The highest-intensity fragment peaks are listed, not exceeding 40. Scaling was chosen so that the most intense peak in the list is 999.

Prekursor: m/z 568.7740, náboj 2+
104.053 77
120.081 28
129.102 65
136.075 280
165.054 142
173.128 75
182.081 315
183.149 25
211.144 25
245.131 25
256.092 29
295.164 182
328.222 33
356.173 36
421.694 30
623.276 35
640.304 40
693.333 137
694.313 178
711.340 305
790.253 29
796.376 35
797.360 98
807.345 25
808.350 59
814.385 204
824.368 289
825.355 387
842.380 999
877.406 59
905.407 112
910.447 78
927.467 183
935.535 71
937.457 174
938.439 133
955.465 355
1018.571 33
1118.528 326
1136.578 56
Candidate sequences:
1) QPREEAMLY 0.95
Elemental formula: C49H77N13O16S
Share of listed intensity explained: 76%
Bonds covered: 4 of 8
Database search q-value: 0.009
Source protein: Endoplasmic reticulum protein SC65 (P3H4, Q92791)
Measured neutral mass: 1135.533 Da
Stretches of unproven order: Q1-E5
Explained peaks:
104.053 77 immonium M
120.081 28 unassigned
129.102 65 unassigned
136.075 280 immonium Y
165.054 142 unassigned
173.128 75 unassigned
182.081 315 y1
183.149 25 unassigned
211.144 25 unassigned
245.131 25 ML internal
256.092 29 unassigned
295.164 182 y2
328.222 33 unassigned
356.173 36 b6 2+
421.694 30 b7 2+
623.276 35 b5-NH3
640.304 40 b5
693.333 137 b6-H2O
694.313 178 b6-NH3
711.340 305 b6
790.253 29 unassigned
796.376 35 unassigned
797.360 98 unassigned
807.345 25 unassigned
808.350 59 unassigned
814.385 204 a7
824.368 289 b7-H2O
825.355 387 b7-NH3
842.380 999 b7
877.406 59 unassigned
905.407 112 unassigned
910.447 78 unassigned
927.467 183 a8
935.535 71 unassigned
937.457 174 b8-H2O
938.439 133 b8-NH3
955.465 355 b8
1018.571 33 unassigned
1118.528 326 unassigned
1136.578 56 unassigned

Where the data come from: No protease digestion was performed before the peptides were measured. MS/MS acquired on Orbitrap Fusion Lumos.